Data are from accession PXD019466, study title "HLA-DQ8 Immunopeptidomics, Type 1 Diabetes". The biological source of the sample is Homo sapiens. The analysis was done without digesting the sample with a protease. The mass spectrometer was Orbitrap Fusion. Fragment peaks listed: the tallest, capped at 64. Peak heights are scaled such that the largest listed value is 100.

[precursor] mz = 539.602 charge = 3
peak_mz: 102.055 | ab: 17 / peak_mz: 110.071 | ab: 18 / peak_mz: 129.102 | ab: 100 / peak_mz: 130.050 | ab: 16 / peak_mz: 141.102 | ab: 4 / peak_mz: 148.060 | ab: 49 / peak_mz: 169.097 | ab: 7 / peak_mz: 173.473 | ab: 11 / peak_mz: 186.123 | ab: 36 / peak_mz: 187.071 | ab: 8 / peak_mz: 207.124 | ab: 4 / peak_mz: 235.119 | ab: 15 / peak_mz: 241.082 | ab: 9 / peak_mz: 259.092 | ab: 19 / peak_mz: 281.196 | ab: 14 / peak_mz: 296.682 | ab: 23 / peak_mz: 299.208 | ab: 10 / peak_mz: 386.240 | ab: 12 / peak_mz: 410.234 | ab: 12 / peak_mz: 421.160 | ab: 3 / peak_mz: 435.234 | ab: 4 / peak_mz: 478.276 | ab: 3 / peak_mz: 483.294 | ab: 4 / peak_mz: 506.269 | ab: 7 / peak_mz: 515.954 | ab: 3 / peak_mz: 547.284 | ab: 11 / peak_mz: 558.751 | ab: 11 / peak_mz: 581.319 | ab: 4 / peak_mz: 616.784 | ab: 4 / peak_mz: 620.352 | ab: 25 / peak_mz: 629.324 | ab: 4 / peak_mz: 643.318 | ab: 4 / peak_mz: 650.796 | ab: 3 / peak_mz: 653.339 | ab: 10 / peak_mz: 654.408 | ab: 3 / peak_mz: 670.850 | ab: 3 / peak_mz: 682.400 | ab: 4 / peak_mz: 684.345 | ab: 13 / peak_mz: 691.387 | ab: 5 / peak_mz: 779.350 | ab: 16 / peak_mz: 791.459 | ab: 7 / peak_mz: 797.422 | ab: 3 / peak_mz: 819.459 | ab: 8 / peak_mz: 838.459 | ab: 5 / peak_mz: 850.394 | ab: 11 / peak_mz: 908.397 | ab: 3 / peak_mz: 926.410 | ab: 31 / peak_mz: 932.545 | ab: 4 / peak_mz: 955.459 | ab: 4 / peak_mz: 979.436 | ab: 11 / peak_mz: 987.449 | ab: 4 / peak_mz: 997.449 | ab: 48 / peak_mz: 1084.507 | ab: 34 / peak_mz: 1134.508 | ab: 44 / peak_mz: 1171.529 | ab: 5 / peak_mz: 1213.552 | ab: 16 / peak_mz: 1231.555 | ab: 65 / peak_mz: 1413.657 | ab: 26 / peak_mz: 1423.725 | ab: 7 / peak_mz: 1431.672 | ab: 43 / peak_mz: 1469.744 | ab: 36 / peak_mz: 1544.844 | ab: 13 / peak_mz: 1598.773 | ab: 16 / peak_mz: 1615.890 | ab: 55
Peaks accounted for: {"148.060": "y1", "421.160": "y4", "779.350": "y7", "926.410": "y8", "997.449": "y9", "1134.508": "y10", "1231.555": "y11", "1431.672": "y13", "186.123": "b2", "299.208": "b3", "386.240": "b4", "483.294": "b5", "620.352": "b6", "691.387": "b7", "838.459": "b8", "670.850": "b13^2+", "1469.744": "b14", "130.050": "y1-H2O", "259.092": "y2-H2O", "908.397": "y8-H2O", "979.436": "y9-H2O", "558.751": "y10-H2O^2+", "1213.552": "y11-H2O", "650.796": "y12-H2O^2+", "1413.657": "y13-H2O", "169.097": "b2-NH3", "281.196": "b3-H2O", "141.102": "b3-H2O^2+", "187.071": "GE internal", "207.124": "PH-CO internal", "235.119": "PH internal", "435.234": "LSPH internal", "581.319": "PHAFK internal", "102.055": "E immonium", "110.071": "H immonium"}
Matches: {"GKLSPHAFKTESGEE": "confident"}
Mods: none | Elemental formula: C70H109N19O25 | Calculated monoisotopic mass: 1615.7842 Da | Bonds covered: 10 of 14 | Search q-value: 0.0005 | Measured neutral mass: 1615.784 Da | Order not shown by the fragments: G1-K2, K9-E11, S12-G13
Further peaks fit a co-eluting peptide: AGQRLGVHLHTEARA (3+, m/z 539.30): y5 547.284, b7 682.400, y6 684.345, y7 797.422, b8 819.459, b9 932.545, y14 1544.844